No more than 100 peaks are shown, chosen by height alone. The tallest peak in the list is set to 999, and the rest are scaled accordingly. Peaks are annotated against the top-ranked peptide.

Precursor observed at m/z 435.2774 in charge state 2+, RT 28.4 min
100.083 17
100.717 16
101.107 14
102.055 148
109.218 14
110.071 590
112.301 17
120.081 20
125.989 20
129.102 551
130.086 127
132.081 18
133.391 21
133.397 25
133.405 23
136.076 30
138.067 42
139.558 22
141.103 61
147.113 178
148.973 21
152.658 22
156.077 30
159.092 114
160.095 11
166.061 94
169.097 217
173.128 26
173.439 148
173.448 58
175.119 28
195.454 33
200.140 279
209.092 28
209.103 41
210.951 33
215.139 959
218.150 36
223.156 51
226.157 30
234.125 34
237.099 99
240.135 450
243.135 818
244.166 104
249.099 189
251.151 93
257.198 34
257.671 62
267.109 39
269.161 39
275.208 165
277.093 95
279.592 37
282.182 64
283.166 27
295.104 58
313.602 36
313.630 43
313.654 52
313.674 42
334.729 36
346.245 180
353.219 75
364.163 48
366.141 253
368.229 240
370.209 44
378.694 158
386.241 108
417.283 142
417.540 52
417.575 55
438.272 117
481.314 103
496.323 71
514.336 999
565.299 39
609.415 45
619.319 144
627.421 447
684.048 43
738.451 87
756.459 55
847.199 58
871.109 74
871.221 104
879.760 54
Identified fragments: 147.113 y1 +K, 275.208 y2 +K, 346.245 y3 +A, 417.283 y4 +A, 514.336 y5 +P, 257.671 y5^2, 627.421 y6 +L, 756.459 y7 +E, 243.135 b2 +LE, 129.102 y1-H2O, 130.086 y1-NH3, 257.198 y2-H2O, 738.451 y7-H2O, 353.219 b7-H2O^2, 215.139 a2, 141.103 int(PA-CO), 169.097 int(PA), 200.140 int(AK), 240.135 int(PAA), 282.182 int(LPA), 368.229 int(PAAK), 101.107 Imm-K, 102.055 Imm-E
Best match: LELPAAKK [high, 99%]
Mods: none
Elemental formula: C40H72N10O11
Precursor mass error: +2.3 ppm
Matched intensity: 60%
Cleavages seen: 7 of 7
Source protein: Cysteine and histidine-rich domain-containing protein 1 (CHORDC1, Q9UHD1)
Position in protein: 315-322
Neutral mass: 868.540 Da
Order taken from the database: none

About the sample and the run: Sample source (organism): Homo sapiens. The spectra come from peptides that were not subjected to protease digestion. Recorded on Orbitrap Fusion.